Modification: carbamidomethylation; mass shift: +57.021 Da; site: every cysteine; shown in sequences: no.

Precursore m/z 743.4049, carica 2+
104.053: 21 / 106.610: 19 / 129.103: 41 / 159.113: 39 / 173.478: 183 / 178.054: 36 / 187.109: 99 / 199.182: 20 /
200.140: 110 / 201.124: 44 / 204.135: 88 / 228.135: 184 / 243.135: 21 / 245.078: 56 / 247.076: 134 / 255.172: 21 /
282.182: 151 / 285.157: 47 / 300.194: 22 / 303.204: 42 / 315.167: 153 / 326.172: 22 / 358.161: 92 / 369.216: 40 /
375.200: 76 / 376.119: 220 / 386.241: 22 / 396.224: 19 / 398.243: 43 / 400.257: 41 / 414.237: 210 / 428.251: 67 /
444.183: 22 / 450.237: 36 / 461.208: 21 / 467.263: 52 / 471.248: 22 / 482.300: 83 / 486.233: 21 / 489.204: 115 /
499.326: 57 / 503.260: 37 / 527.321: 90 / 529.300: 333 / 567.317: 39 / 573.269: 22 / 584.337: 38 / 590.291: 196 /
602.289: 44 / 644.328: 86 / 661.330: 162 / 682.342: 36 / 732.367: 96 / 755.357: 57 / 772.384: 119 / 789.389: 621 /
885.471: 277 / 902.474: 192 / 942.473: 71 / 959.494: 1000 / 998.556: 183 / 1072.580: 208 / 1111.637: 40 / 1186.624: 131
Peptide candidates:
#1 VSLNIGLGAASQNNK, 99%
Chemical formula: C62H108N20O22
Monoisotopic mass: 1484.7947 Da
Matched intensity: 63%
Species: Nitratidesulfovibrio vulgaris
Measured neutral mass: 1484.795 Da
Order not fixed by the main ion series: V1-S2, N13-K15
Annotated peaks: 375.200 y3 | 503.260 y4 | 590.291 y5 | 661.330 y6 | 732.367 y7 | 789.389 y8 | 902.474 y9 | 959.494 y10 | 1072.580 y11 | 1186.624 y12 | 187.109 b2 | 300.194 b3 | 414.237 b4 | 527.321 b5 | 584.337 b6 | 129.103 y1-H2O | 486.233 y4-NH3 | 573.269 y5-NH3 | 942.473 y10-NH3 | 471.248 y10-H2O++ | 282.182 b3-H2O | 396.224 b4-H2O | 567.317 b6-NH3 | 159.113 a2 | 386.241 a4 | 499.326 a5 | 200.140 internal-LN-CO | 201.124 internal-SL | 228.135 internal-LN | 285.157 internal-NIG | 315.167 internal-SLN | 398.243 internal-LNIG | 428.251 internal-SLNI | 444.183 internal-SQNN
Probably co-isolated: MDELLLQDPEVGK, 2+, precursor 743.88. Ions: 204.135 y2 | 247.076 b2 | 303.204 y3 | 376.119 b3 | 489.204 b4 | 529.300 y5 | 602.289 b5 | 644.328 y6 | 772.384 y7 | 885.471 y8 | 998.556 y9 | 1111.637 y10

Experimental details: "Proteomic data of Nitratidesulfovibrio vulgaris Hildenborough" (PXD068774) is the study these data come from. Taxon: Nitratidesulfovibrio vulgaris str. Hildenborough. Sample conditions: strain: Hildenborough DSM 644; material: whole cell pellet; treatment: no sulfamethoxazole; dose: 0 µM; medium: hydrogen, acetate, sulfate; time: day 31, late stationary phase; extract: tryptic digest of crude extract. Protein cleavage by trypsin. Precursors were fragmented using HCD; instrument: Orbitrap Fusion.